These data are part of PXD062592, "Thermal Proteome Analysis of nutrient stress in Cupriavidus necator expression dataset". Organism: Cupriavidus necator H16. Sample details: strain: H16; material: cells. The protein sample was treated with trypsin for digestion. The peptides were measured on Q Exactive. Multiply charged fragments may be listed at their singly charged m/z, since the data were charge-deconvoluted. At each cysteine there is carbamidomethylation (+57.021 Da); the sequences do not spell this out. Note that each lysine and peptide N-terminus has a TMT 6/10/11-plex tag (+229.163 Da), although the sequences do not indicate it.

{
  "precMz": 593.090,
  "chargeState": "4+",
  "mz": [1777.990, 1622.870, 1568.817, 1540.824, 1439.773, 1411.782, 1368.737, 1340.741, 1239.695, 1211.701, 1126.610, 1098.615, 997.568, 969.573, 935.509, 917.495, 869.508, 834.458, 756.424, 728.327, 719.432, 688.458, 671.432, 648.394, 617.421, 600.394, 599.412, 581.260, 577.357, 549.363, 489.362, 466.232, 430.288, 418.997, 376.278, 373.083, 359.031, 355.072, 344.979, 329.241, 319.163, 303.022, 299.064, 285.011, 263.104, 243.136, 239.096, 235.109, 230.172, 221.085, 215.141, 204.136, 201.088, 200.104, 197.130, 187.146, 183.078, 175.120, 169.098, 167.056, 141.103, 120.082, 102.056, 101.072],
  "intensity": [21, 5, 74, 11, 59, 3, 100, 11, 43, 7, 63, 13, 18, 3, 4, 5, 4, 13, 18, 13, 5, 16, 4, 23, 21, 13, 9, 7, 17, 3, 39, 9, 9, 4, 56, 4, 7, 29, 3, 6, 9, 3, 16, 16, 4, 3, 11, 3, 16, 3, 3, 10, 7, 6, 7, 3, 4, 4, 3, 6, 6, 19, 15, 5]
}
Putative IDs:
- SRPADIQELEAEIAQLK 99%
Modified residues: only the fixed ones; Elemental formula: C98[13C]8H179N25[15N]2O33; Backbone bonds with an ion: 12 of 16; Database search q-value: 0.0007; From protein: ATP-dependent Clp protease ATP-binding subunit (clpC2, Q0K1F3); Protein positions: 495-511; Stretches of unproven order: S1-D5
Peaks accounted for: 376.278 = y1+ +K, 489.362 = y2+ +L, 617.421 = y3+ +Q, 688.458 = y4+ +A, 756.424 = b5+, 869.508 = b6+ +I, 997.568 = b7+ +Q, 1126.610 = b8+ +E, 1239.695 = b9+ +L, 1368.737 = b10+ +E, 1439.773 = b11+ +A, 1568.817 = b12+ +E, 599.412 = y3-H2O+, 600.394 = y3-NH3+, 671.432 = y4-NH3+, 969.573 = a7+, 1098.615 = a8+, 1211.701 = a9+, 1340.741 = a10+, 1411.782 = a11+, 1540.824 = a12+, 141.103 = internal-PA-CO, 169.098 = internal-PA, 183.078 = internal-EA-H2O, 200.104 = internal-AQ, 201.088 = internal-EA, 215.141 = internal-EL-CO, 243.136 = internal-EL, 101.072 = immonium Q, 102.056 = immonium E, 230.172 = intact tag